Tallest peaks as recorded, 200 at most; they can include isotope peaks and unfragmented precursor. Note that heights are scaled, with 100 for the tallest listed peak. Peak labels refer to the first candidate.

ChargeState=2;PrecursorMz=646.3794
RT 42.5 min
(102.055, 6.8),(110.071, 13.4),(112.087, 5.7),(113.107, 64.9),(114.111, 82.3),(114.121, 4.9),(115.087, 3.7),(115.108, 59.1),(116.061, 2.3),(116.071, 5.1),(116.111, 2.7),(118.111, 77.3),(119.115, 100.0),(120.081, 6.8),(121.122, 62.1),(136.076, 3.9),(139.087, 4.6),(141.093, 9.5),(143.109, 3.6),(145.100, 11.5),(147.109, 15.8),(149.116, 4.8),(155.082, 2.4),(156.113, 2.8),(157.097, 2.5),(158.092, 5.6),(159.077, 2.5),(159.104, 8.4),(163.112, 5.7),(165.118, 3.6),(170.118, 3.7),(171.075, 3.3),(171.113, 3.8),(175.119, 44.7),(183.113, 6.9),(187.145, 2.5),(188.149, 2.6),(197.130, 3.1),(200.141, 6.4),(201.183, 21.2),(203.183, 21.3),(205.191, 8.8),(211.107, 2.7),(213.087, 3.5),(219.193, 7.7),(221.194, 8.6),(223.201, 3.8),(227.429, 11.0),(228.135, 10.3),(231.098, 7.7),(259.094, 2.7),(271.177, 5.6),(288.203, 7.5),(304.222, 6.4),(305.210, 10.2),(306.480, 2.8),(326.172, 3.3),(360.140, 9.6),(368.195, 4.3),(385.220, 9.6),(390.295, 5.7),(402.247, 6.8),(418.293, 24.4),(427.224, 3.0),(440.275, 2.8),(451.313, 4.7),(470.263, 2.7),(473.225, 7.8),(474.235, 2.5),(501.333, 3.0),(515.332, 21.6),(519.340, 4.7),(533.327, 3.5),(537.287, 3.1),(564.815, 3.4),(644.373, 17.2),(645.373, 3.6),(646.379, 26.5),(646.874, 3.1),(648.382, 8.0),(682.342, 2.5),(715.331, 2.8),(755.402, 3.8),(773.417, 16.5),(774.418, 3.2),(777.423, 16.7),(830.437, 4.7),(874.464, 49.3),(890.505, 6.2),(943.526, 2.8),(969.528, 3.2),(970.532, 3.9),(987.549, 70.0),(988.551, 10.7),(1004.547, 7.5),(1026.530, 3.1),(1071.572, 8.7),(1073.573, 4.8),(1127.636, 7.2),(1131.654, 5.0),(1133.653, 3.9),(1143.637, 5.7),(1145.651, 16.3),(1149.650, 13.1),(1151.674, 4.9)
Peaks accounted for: 175.12: y1, 288.20: y2, 402.25: y3, 515.33: y4, 644.37: y5, 773.42: y6, 874.46: y7, 418.29: b1, 519.34: b2, 648.38: b3, 777.42: b4, 890.51: b5, 1004.55: b6, 158.09: y1-NH3, 271.18: y2-NH3, 385.22: y3-NH3, 755.40: y6-H2O, 501.33: b2-H2O, 987.55: b6-NH3, 390.30: a1, 646.38: prec 2+, 200.14: internal-LN-CO, 213.09: internal-TE-H2O, 228.14: internal-LN, 231.10: internal-TE, 259.09: internal-EE, 360.14: internal-TEE, 470.26: internal-ELNL, 473.23: internal-TEEL, 102.06: imm E, 112.09: imm R-NH3, 113.11: reporter ion, 114.11: reporter ion, 114.12: reporter ion, 115.11: reporter ion, 116.11: reporter ion, 118.11: reporter ion, 119.12: reporter ion, 121.12: reporter ion, 645.37: y5 iso1, 646.87: prec 2+ iso1, 774.42: y6 iso1, 988.55: b6-NH3 iso1
Potential peptides:
#1 [iTRAQ8plex]-ITEELNLR (prob. 0.99)
Modified residues: an iTRAQ 8-plex tag on the N-terminus
Precursor error: -0.6 ppm
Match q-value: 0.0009

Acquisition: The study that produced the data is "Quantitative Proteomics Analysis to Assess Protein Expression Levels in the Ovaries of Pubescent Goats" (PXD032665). The origin of the sample is Capra hircus. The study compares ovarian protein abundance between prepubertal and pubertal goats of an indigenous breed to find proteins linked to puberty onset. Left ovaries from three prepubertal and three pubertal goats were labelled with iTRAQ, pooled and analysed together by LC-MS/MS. Recorded for this sample: strain: Anhui white goat; material: ovary; itraq mix: prepubertal and pubertal ovaries. Digestion: trypsin. The mass spectrometer was Q Exactive HF.